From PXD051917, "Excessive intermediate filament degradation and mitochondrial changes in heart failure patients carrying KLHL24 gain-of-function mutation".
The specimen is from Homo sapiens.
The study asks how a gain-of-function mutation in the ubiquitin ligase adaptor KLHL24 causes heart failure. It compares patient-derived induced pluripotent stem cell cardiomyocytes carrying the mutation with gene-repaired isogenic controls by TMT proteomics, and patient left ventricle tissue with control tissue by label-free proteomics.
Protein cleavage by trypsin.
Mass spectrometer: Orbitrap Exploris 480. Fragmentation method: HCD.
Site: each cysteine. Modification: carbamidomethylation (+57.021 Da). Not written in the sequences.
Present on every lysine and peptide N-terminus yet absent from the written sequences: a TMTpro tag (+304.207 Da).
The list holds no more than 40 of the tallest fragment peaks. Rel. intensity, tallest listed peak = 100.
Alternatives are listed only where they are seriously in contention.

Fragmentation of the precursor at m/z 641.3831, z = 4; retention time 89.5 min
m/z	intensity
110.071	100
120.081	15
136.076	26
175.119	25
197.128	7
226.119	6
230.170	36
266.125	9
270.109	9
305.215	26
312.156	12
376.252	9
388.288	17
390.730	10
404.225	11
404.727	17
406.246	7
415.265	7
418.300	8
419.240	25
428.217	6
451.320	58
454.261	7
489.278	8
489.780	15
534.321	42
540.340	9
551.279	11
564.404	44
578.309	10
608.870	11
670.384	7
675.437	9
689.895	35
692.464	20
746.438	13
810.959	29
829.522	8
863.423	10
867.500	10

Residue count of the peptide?
The peptide is 15 residues long.

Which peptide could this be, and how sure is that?
1. ASDGKPVDIELHQLK - 0.99

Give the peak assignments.
m/z 110.07: H immonium
m/z 451.32: y1
m/z 564.40: y2
m/z 534.32: b5^2+
m/z 689.90: b8^2+
m/z 810.96: b10^2+
m/z 305.22: tag ion
m/z 692.46: y3
m/z 746.44: b9^2+
m/z 312.16: int. PVD
m/z 578.31: b3
m/z 867.50: b11^2+
m/z 675.44: y3-NH3
m/z 376.25: b1
m/z 266.13: int. HQ
m/z 829.52: y4
m/z 415.27: y4^2+
m/z 197.13: int. PV

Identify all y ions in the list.
y1, y2, y3 and y4.

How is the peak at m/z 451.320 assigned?
Peak at m/z 451.320, assigned y1: the last residue (K), charge 1+.

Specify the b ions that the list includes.
b1, b3, b5, b8, b9, b10 and b11.